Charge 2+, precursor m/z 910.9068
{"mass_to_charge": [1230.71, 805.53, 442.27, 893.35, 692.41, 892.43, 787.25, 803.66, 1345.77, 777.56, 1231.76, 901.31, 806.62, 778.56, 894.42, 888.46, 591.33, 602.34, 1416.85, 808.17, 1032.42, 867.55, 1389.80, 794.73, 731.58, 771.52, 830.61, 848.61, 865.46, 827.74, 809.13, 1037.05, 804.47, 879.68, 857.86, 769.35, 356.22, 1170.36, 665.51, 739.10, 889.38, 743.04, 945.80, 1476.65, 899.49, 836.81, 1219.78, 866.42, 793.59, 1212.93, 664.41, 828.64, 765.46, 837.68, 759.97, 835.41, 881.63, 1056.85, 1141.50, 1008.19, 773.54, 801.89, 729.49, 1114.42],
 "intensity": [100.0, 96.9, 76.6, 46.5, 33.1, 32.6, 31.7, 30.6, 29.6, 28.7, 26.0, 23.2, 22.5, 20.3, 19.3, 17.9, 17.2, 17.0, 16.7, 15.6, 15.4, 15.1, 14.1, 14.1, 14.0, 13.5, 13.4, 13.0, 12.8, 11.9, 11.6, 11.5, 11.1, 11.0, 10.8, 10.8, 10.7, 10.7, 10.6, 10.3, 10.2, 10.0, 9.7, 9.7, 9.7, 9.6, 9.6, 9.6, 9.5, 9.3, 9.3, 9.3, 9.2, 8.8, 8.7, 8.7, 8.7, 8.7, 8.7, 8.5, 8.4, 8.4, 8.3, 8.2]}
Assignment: GFAEADPTSDVEGLDAAR - 0.90
Mods: none; Elemental formula: C76H117N21O31; Mass error: -12.8 ppm; Explained intensity: 26%; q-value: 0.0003; From protein: Homoserine dehydrogenase (hom, P19582); Residues: 187-204; Taxon: Bacillus subtilis; Residues the ladder does not order: G1-A3, P7-T8, G13-L14, D15-R18
What each peak is: b6 at 591.33, y6 at 602.34, y7 at 731.58, b8-H2O at 771.52, y15^2 at 773.54, y8 at 830.61, y9 at 945.80, y10 at 1032.42, b12 at 1219.78, y12 at 1230.71, y12+i at 1231.76, y13 at 1345.77, b14 at 1389.80, y14 at 1416.85

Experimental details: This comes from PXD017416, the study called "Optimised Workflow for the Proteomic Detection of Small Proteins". Source organism: Bacillus subtilis subsp. subtilis str. 168. Experimental condition: strain: 168 trp+; material: cells (intracellular proteins); extract: Arg-C digest; method: LTQ Orbitrap Elite, CID. MS/MS fragmentation: CID. Low-resolution MS/MS; allow 0.5 m/z on fragment masses.